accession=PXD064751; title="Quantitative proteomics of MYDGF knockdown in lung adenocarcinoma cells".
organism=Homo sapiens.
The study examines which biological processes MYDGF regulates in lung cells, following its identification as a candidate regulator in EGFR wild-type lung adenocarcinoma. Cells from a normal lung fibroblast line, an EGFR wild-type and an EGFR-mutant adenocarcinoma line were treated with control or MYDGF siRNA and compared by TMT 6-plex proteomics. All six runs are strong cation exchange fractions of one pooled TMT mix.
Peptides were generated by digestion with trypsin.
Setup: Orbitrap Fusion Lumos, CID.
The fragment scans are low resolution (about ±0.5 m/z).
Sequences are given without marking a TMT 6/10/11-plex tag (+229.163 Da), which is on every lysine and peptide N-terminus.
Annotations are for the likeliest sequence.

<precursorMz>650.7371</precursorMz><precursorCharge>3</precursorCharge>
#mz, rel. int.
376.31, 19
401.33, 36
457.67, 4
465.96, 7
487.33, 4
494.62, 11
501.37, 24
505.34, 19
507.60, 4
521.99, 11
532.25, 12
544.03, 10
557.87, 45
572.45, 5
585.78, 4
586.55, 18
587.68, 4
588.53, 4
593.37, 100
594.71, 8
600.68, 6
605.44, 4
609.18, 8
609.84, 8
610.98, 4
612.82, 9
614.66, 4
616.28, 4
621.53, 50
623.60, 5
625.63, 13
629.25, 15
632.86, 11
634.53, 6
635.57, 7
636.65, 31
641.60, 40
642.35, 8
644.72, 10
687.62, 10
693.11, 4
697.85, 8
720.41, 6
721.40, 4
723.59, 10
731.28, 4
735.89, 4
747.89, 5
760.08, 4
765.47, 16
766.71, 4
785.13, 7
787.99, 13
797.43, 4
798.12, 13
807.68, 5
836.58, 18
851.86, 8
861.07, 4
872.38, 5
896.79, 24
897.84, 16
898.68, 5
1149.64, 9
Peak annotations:
| m/z | ion |
|---|---|
| 376.31 | y1+ |
| 505.34 | y2+ |
| 765.47 | y4+ |
| 836.58 | y5+ |
| 1149.64 | y8+ |
| 632.86 | y9++ |
| 401.33 | b3++ |
| 465.96 | b4++ |
| 501.37 | b5++ |
| 557.87 | b6++ |
| 593.37 | b7++ |
| 723.59 | b9++ |
| 787.99 | b10++ |
| 487.33 | y2-H2O+ |
| 644.72 | precursor-H2O+++ |
Candidate peptides:
1. KVDEAIALFQ[Deamidated]K, confident
Mods: deamidation on Q10
Calculated monoisotopic mass: 1949.1806 Da
Error: +4.5 ppm
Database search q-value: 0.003
Protein: Valine--tRNA ligase (VARS1, P26640)
Protein positions: 1252-1262
Protein's organism: Homo sapiens
Precursor neutral mass: 1949.189 Da